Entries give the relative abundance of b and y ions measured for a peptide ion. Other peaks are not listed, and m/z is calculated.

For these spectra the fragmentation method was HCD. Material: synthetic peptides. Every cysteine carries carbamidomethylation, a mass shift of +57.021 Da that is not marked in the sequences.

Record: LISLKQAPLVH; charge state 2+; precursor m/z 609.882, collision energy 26
156.077 100 y1
227.175 14 b2
255.145 22 y2
314.207 11 b3
368.229 2 y3
396.740 4 y7 2+
426.271 3 b8 2+
427.292 3 b4
453.282 5 y8 2+
465.282 19 y4
482.813 1 b9 2+
496.798 54 y9 2+
532.347 1 b10 2+
536.319 10 y5
553.340 9 y10 2+
555.386 4 b5
664.378 17 y6
683.445 9 b6
754.482 17 b7
792.473 20 y7
905.557 5 y8
964.619 13 b9
992.589 33 y9
1063.687 45 b10

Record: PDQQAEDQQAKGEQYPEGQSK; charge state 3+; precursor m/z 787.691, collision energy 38
147.113 15 y1
213.087 43 b2
234.145 41 y2
341.146 42 b3
362.203 9 y3
419.225 45 y4
469.204 27 b4
540.241 11 b5
548.267 11 y5
645.320 100 y6
669.284 9 b6
808.384 22 y7
936.442 12 y8
1122.506 36 y10
1250.601 17 y11
1321.638 14 y12

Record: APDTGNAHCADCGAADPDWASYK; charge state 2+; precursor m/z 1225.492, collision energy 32
147.113 6 y1
284.124 4 b3
310.176 16 y2
397.208 31 y3
468.245 22 y4
556.236 6 b6
627.273 5 b7
654.325 30 y5
764.332 15 b8
866.404 100 y7
924.363 8 b9
981.431 10 y8
995.400 8 b10
1052.468 5 y9
1083.934 9 y20 2+
1110.427 8 b11
1141.447 4 y21 2+
1340.558 12 y12
1398.516 7 b14
1469.553 8 b15
1526.622 5 y14
1584.580 39 b16
1686.652 6 y15
1796.660 4 b18
1823.711 4 y16

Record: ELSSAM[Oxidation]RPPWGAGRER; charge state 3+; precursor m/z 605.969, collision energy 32
175.119 23 y1
243.134 18 b2
304.162 2 y2
323.175 3 y6 2+
330.166 1 b3
464.741 2 y8 2+
513.267 19 y9 2+
591.318 4 y10 2+
645.343 6 y6
664.836 6 y11 2+
700.354 100 y12 2+
743.870 12 y13 2+
756.872 1 b14 2+
787.386 44 y14 2+
791.372 3 b7
821.394 3 b15 2+
843.928 1 y15 2+
928.475 2 y8
1025.528 4 y9

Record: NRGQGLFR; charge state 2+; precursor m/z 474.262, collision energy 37
175.119 100 y1
257.130 2 b5 2+
271.151 17 b2
322.187 21 y2
328.173 5 b3
417.241 9 y7 2+
435.271 7 y3
456.231 7 b4
492.293 41 y4
513.253 53 b5
620.352 15 y5
626.337 63 b6
677.373 100 y6
773.405 23 b7

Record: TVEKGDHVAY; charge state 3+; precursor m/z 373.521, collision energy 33
182.081 100 y1
201.123 42 b2
253.118 24 y2
258.145 2 b5 2+
330.166 2 b3
384.188 22 b7 2+
395.198 2 y7 2+
489.246 2 y4
630.309 10 b6
661.294 5 y6
767.368 45 b7
789.389 6 y7
918.432 2 y8

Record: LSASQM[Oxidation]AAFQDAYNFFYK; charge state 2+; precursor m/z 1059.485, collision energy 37
147.113 53 y1
201.123 39 b2
272.160 16 b3
310.176 100 y2
359.193 10 b4
457.245 66 y3
604.313 54 y4
705.324 8 b7
718.356 61 y5
881.419 29 y6
952.456 35 y7
1067.483 24 y8
1195.542 20 y9
1342.610 35 y10
1413.647 15 y11
1484.684 12 y12